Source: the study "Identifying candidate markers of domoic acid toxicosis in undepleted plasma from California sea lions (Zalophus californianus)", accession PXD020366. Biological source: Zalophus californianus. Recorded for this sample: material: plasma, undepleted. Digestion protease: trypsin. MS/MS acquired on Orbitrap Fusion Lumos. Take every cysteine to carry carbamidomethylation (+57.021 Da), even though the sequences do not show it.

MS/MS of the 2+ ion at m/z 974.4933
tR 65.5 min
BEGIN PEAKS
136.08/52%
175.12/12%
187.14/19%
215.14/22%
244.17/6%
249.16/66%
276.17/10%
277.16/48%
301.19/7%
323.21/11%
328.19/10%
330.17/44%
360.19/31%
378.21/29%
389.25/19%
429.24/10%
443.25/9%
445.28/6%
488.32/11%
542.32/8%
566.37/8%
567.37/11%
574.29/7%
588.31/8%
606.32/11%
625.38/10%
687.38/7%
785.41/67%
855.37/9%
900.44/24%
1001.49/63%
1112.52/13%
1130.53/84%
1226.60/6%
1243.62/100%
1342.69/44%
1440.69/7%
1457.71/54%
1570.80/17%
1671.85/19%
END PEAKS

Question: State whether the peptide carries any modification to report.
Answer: No, none to report.

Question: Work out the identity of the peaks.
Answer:
175.12,y1
276.17,y2
389.25,y3
488.32,y4
625.38,y5
785.41,y6
900.44,y7
1001.49,y8
1130.53,y9
1243.62,y10
1342.69,y11
1457.71,y12
1570.80,y13
1671.85,y14
277.16,b2
378.21,b3
606.32,b5
1112.52,y9-18
1440.69,y12-17
360.19,b3-18
588.31,b5-18
687.38,b6-18
249.16,a2
187.14,internal LT-28
215.14,internal LT
328.19,internal LDV
330.17,internal TLD
429.24,internal TLDV
443.25,internal LTLD
136.08,Imm-Y

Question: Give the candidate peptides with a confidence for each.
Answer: YLTLDVLETDCHVLTR
ID confidence: very strong, 99%

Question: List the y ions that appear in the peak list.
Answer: y1, y2, y3, y4, y5, y6, y7, y8, y9, y10, y11, y12, y13 and y14.

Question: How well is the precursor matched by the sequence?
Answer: The m/z should be 974.4959 in theory, so the error is -2.6 ppm.

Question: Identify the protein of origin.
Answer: Fetuin-B (FETUB, A0A6J2CI66), residues 82 to 97.

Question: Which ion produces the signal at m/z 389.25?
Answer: m/z 389.25 is labelled y3, which refers to the last 3 residues (LTR), charge 1+.